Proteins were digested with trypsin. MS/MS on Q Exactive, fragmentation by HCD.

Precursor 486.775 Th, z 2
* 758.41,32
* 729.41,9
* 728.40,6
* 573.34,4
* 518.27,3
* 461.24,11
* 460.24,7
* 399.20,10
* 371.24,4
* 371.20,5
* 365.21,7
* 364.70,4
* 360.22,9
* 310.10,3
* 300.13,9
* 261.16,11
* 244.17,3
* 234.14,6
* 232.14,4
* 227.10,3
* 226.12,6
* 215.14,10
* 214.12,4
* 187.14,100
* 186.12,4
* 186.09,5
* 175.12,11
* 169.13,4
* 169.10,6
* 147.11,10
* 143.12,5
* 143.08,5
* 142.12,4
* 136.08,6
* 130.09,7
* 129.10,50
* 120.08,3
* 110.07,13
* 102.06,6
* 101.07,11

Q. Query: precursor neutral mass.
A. Neutral mass = 2 × (m/z − 1.00728) = 971.535 Da.

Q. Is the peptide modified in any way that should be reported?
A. Modifications to report: none.

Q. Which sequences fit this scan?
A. {"TIGQNVVNK": "confident, 99%"}

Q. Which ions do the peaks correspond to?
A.
a2 187.14
y1-H2O 129.10
y7 758.41
y2 261.16
immonium Q 101.07
internal GQNV 399.20
b2 215.14
y1 147.11
y3 360.22
internal GQN 300.13
y1-NH3 130.09
internal GQ 186.09
y7-NH3(2+) 371.20
internal NV-CO 186.12
internal NV 214.12
y5 573.34
a3 244.17

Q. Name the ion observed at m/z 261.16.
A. mz=261.16; ion=y2; description=the last 2 residues (NK), charge 1+

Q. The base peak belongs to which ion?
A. m/z 187.14, ion a2, the first 2 residues (TI), charge 1+, minus CO.

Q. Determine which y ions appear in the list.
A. y1, y2, y3, y5 and y7.